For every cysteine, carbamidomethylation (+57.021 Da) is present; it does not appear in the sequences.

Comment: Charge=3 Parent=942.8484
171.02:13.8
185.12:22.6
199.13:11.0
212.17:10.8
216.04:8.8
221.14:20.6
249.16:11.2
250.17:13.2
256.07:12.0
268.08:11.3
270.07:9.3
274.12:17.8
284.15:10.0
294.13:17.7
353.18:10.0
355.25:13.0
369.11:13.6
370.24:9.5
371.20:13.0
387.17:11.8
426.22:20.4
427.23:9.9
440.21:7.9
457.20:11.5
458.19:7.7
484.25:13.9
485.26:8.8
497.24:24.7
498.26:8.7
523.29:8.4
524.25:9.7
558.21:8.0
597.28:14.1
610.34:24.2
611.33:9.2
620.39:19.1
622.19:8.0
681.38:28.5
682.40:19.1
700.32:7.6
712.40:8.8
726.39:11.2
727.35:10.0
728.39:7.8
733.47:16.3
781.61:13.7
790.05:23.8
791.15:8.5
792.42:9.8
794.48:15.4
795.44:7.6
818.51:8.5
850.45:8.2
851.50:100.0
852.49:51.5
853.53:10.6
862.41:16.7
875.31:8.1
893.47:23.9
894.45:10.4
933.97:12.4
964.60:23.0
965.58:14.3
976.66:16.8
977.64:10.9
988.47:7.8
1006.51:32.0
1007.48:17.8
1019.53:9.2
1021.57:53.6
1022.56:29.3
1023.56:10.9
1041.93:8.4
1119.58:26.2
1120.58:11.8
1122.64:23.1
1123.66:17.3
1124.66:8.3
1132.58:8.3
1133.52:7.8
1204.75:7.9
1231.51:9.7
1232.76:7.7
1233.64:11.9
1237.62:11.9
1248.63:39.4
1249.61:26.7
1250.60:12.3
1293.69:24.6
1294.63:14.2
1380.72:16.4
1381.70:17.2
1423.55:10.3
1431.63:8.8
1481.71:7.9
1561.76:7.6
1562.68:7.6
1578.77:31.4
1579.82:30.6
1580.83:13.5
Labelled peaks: 185.12: y1; 284.15: y2; 355.25: y3; 426.22: y4; 497.24: y5; 249.16: y5^2; 610.34: y6; 681.38: y7; 794.48: y8; 851.50: y9; 964.60: y10; 1021.57: y11; 1122.64: y12; 1293.69: y14; 1380.72: y15; 1481.71: y16; 1578.77: y17; 790.05: y17^2; 274.12: b3; 387.17: b4; 523.29: b5; 620.39: b6; 792.42: b8; 893.47: b9; 1006.51: b10; 1119.58: b11; 1248.63: b12; 1561.76: y17-NH3; 256.07: b3-H2O; 369.11: b4-H2O; 498.26: y5+i; 611.33: y6+i; 795.44: y8+i; 852.49: y9+i; 894.45: b9+i; 965.58: y10+i; 1007.48: b10+i; 1022.56: y11+i; 1120.58: b11+i; 1123.66: y12+i; 1249.61: b12+i; 1294.63: y14+i; 1381.70: y15+i; 1562.68: y17-NH3+i; 1579.82: y17+i
Rank 1: DGTLK[Label:13C(6)15N(2)]PGDTIIEPTSGNTGIGLALAAAVR[Label:13C(6)15N(4)]
Match probability: 0.99
Theoretical neutral mass: 2825.5254 Da
Precursor error: -0.7 ppm
Matched intensity: 62%
Bond coverage: 24 of 28
From protein: Cystathionine beta-synthase (CBS, P35520)
Measured neutral mass: 2825.523 Da
Order not fixed by the main ion series: D1-T3, G7-D8, G16-N17

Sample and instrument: The sample is from Homo sapiens. Instrument | Orbitrap Fusion. Fragment tolerance: 0.5 m/z.